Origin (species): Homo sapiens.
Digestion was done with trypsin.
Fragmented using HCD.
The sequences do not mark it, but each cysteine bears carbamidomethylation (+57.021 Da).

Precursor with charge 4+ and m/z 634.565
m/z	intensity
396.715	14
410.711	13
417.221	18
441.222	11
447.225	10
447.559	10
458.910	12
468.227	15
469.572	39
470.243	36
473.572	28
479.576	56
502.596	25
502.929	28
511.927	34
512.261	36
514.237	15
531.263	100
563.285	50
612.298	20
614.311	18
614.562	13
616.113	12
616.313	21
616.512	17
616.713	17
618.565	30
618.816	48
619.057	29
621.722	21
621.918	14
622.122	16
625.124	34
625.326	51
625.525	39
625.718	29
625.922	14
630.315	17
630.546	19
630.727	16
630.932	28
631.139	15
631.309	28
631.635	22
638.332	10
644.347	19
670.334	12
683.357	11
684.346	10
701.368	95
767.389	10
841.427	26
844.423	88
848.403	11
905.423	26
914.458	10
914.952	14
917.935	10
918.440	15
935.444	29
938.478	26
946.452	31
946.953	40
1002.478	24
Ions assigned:
y3 +QNR: 417.221
y4 +N: 531.263
y5 +L: 644.347
y6 +G: 701.368
y7 +M[Oxidation]: 848.403
y8 +G: 905.423
y9 +P: 1002.478
b9: 683.357
b10^2+ +H: 410.711
b11 +D: 935.444
b11^2+: 468.227
b14^2+ +FR[Methyl]S: 670.334
b14^3+: 447.225
b15^3+ +P: 479.576
b16^2+ +P: 767.389
b16^3+: 511.927
b18^2+ +PG: 844.423
b18^3+: 563.285
b19^2+ +M[Oxidation]: 917.935
b19^3+: 612.298
b20^2+ +G: 946.452
b20^3+: 631.309
y4-NH3: 514.237
y6-NH3: 684.346
y8-CH4SO: 841.427
y9-CH4SO: 938.478
y16-NH3^2+: 918.440
prec-CH4SO^4+: 618.565
b14^3+ isotope: 447.559
b16^3+ isotope: 512.261
prec-CH4SO^4+ isotope: 618.816
b20^2+ isotope: 946.953
Candidates, best first:
1) GGGGGR[Methyl]GGLHDFR[Methyl]SPPPGM[Oxidation]GLNQNR (prob. 0.75)
Precursor neutral mass: 2534.231 Da